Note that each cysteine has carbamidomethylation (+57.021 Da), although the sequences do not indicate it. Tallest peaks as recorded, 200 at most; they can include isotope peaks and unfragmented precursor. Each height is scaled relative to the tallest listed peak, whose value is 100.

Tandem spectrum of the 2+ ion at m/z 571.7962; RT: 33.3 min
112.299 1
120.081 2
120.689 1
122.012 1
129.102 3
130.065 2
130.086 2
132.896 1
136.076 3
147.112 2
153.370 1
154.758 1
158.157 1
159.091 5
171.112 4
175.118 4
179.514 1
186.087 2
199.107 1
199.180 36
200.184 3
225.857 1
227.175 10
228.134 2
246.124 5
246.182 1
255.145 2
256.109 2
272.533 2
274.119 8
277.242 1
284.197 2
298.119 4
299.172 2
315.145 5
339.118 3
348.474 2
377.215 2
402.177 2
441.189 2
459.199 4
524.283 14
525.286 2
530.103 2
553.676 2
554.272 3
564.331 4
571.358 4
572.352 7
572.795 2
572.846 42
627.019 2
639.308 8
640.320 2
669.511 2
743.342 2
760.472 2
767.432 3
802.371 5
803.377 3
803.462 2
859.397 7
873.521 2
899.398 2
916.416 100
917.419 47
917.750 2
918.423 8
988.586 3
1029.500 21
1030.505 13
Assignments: 175.118 = y1 +R, 377.215 = y3 +TT, 524.283 = y4 +F, 639.308 = y5 +D, 802.371 = y6 +Y, 859.397 = y7 +G, 916.416 = y8 +G, 1029.500 = y9 +L, 227.175 = b2 +IL, 284.197 = b3 +G, 899.398 = y8-NH3, 199.180 = a2, 171.112 = int(LG), 228.134 = int(LGG), 120.081 = immonium F, 136.076 = immonium Y, 200.184 = a2 isotope, 525.286 = y4 isotope, 803.377 = y6 isotope, 917.419 = y8 isotope, 918.423 = y8 2nd isotope, 1030.505 = y9 isotope
Best candidate: ILGGYDFTTR (0.99)
PTMs: none
Molecular formula: C52H79N13O16
Precursor error: +0.9 ppm
Bond coverage: 8 of 9
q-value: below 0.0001
Source protein: Peptidase S8 and S53, subtilisin, kexin, sedolisin (Fjoh_2389, A5FHB0)
Position in protein: 198-207
Organism: Flavobacterium johnsoniae
Neutral mass: 1141.578 Da

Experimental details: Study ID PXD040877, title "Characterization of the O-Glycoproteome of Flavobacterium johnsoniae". The biological material was derived from Flavobacterium johnsoniae UW101. Recorded for this sample: strain: UW101; extract: SDS-PAGE gel bands, trypsin digest. Proteins were subjected to digestion with trypsin. Measurements were performed with Orbitrap Fusion Lumos as the instrument.